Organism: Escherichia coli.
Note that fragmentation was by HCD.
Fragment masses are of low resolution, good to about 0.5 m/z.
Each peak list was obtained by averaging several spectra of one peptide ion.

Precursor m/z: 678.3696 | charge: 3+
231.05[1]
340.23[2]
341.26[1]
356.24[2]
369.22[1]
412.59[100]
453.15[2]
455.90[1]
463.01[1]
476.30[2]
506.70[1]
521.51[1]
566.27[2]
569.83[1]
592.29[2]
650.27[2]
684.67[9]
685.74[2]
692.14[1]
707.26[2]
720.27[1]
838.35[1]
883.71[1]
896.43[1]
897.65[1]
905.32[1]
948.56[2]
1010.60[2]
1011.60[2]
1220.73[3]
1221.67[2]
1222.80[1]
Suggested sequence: HSDIIL(+6)KPLDGMGGASIFR (probable)
Chemical formula: C84[13C]6H147N25O26S | Monoisotopic mass: 2032.0871 Da | Backbone bonds with an ion: 4 of 18 | Order taken from the database: S2-K7, P8-L9, D10-M12, G13-R19
Peaks accounted for: y7 at 707.26; y18^2 at 948.56; y10 at 1010.60; y10 13C at 1011.60; y12 at 1220.73; y12 13C at 1221.67